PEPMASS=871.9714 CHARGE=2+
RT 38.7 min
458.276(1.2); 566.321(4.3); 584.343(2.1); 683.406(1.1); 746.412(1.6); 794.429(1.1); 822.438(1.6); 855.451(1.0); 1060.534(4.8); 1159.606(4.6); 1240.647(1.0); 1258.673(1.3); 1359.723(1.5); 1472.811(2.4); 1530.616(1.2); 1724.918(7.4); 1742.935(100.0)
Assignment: VGNLTVVAQDKDNLTR
Conf.: 0.99
Chemical formula: C73H127N23O26
Matched intensity: 91%
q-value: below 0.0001
Peak labels:
ion	m/z
precursor	1742.935
y9	1060.534
y10	1159.606
b6-H2O	566.321
y13	1472.811
b6	584.343
y15²⁺	822.438
y6	746.412
y12	1359.723
y11	1258.673
b7	683.406
b12	1240.647

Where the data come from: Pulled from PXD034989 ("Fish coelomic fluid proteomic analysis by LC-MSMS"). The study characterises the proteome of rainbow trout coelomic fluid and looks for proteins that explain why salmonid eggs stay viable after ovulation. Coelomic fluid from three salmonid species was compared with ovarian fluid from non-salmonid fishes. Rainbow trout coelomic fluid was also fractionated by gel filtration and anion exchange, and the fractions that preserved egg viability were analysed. The digesting enzyme was trypsin. Recorded on timsTOF Pro.